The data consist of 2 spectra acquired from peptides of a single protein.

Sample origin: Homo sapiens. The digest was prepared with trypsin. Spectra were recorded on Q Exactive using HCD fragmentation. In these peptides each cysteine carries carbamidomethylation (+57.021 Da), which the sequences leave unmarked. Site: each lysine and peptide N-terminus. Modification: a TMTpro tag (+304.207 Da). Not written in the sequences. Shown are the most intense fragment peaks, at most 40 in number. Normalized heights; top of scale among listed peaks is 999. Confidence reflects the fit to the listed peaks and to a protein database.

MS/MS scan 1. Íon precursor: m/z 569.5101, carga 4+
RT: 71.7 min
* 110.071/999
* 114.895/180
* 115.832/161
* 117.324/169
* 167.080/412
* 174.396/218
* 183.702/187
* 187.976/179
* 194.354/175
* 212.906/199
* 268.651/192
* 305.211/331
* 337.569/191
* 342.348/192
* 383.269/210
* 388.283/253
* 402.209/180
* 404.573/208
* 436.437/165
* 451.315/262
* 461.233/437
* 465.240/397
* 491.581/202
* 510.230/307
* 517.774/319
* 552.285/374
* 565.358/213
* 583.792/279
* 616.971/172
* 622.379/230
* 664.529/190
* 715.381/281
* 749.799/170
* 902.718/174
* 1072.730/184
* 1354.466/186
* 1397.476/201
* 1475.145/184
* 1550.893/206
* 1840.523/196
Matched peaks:
- Imm-H, 110.071
- tag ion, 305.211
- y1+, 451.315
- b5-H3PO4++, 461.233
- b1+, 465.240
- b6-H3PO4++, 517.774
- y2+, 565.358
- y3+, 622.379
- b3+, 715.381
Sequence: CLHHS[+79.9663]ICPS[+79.9663]PGNK
Reliability: 99%

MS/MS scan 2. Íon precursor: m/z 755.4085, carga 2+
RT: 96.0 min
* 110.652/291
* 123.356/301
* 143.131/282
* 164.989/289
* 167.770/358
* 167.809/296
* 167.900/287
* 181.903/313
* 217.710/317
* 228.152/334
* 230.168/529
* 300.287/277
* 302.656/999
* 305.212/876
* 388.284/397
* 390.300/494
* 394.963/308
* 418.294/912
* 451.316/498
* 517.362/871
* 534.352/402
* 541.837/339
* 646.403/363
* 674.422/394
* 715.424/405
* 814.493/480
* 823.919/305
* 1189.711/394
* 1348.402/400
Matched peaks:
- a1+, 390.300
- b1+, 418.294
- y1+, 451.316
- b2+, 517.362
- b3+, 646.403
- b4-H3PO4+, 715.424
- b5-H3PO4+, 814.493
Sequence: LVES[+79.9663]VM[+15.9949]K
Reliability: 99%

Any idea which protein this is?
A-kinase anchor protein 4 (AKAP4, Q5JQC9).

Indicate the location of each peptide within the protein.
CLHHSICPSPGNK (246-258), LVESVMK (700-706).

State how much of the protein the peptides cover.
Coverage 2% (20/854 residues).